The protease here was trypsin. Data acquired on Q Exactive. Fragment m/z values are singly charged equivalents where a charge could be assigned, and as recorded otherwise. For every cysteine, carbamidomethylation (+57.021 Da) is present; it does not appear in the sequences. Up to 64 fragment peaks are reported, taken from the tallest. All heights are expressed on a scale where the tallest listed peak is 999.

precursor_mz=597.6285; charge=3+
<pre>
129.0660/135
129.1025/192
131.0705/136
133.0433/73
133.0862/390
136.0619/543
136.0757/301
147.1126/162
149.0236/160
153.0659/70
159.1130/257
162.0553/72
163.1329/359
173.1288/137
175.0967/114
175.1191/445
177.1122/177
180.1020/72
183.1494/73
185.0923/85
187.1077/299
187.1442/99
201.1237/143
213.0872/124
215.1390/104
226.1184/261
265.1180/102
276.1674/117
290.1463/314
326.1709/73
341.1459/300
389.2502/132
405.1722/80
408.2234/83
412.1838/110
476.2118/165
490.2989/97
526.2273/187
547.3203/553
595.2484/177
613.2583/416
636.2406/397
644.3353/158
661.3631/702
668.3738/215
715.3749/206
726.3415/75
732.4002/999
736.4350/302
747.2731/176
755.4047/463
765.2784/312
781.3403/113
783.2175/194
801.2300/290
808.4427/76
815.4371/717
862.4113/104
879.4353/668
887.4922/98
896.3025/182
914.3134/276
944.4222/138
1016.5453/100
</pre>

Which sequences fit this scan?
  VSPQDANSLM(+15.99)ANGTLTR 0.99

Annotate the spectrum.
175.1191 is y1, 276.1674 is y2, 389.2502 is y3, 490.2989 is y4, 547.3203 is y5, 661.3631 is y6, 732.4002 is y7, 879.4353 is y8, 187.1077 is b2, 644.3353 is y6-NH3, 715.3749 is y7-NH3, 815.4371 is y8-CH4SO, 862.4113 is y8-NH3, 781.3403 is b8-H2O, 159.1130 is a2, 341.1459 is PQD internal, 412.1838 is PQDA internal, 526.2273 is PQDAN internal, 613.2583 is PQDANS internal

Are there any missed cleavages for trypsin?
There are none.

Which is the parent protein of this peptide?
Catenin delta-1 (Ctnnd1, P30999, Mus musculus), residues 46 to 62 (not unique: other genes encoding it, 1).